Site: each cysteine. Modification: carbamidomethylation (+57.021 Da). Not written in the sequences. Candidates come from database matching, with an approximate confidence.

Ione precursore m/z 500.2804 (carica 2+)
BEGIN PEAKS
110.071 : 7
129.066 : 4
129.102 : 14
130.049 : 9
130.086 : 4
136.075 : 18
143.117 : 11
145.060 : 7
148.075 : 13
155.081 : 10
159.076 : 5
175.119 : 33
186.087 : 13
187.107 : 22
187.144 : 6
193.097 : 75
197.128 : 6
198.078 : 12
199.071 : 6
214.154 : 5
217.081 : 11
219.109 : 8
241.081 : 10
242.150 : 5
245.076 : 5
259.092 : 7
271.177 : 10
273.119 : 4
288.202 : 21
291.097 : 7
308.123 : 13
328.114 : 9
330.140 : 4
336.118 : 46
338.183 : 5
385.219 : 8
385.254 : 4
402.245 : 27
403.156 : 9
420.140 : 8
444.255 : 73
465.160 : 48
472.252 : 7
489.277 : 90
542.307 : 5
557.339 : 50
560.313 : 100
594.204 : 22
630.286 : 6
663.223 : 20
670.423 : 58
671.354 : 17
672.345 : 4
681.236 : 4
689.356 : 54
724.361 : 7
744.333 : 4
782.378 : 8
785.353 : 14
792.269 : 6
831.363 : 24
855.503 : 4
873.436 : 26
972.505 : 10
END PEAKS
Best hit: GSGQIIPTAR (very high)
Modified residues: none | Molecular formula: C42H74N14O14 | Calculated mass: 998.5509 Da | Explained intensity: 20% | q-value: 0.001 | Source protein: 116 kDa U5 small nuclear ribonucleoprotein component (A0A3Q0KJE0) | Organism: Schistosoma mansoni | Residues whose order the peaks leave open: G1-S2, G3-Q4, P7-A9
Peak annotations:
  175.12 y1+
  444.26 y4+
  557.34 y5+
  670.42 y6+
  855.50 y8+
  145.06 b2+
  330.14 b4+

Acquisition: The sample material stems from Schistosoma mansoni. The sample: material: esophageal fragment of adult worm; time: adult, 45 days after mouse infection. Digestion was done with trypsin. The spectra were recorded on Q Exactive HF.